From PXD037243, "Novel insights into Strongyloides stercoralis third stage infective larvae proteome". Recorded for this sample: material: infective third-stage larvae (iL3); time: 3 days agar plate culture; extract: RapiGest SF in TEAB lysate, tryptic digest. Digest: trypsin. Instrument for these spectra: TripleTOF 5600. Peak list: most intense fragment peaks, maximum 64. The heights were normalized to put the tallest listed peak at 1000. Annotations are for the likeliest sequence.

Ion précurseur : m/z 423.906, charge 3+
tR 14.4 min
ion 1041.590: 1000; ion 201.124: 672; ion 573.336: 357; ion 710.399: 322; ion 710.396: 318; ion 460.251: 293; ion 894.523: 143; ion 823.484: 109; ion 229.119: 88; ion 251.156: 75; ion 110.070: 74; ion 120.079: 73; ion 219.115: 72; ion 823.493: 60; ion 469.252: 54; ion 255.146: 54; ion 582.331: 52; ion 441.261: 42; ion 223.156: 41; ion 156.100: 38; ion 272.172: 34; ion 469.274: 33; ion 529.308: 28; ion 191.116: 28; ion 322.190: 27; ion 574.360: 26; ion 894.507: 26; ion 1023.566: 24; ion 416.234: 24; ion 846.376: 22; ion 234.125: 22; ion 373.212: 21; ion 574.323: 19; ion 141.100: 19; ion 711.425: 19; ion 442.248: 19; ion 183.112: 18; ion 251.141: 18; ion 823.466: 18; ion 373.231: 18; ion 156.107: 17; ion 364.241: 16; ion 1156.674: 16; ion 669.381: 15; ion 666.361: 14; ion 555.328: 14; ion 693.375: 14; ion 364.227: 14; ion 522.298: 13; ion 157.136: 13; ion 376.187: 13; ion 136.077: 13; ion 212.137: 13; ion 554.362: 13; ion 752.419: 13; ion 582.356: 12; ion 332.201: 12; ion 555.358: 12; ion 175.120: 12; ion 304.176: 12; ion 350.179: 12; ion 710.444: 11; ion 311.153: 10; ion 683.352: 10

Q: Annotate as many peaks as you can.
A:
- 175.120: y1
- 272.172: y2
- 373.212: y3
- 460.251: y4
- 573.336: y5
- 710.396: y6
- 823.484: y7
- 894.523: y8
- 1041.590: y9
- 229.119: b2
- 376.187: b3
- 255.146: y2-NH3
- 442.248: y4-H2O
- 555.328: y5-H2O
- 693.375: y6-NH3
- 1023.566: y9-H2O
- 201.124: a2
- 191.116: internal FA-CO
- 219.115: internal FA
- 322.190: internal AIH
- 110.070: imm(H)
- 120.079: imm(F)

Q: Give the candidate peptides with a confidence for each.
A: DIFAIHLSTPR - confident, 99%

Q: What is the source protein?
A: Cytochrome b-c1 complex subunit 2, mitochondrial (A0A0K0DYN6), residues 94 to 104.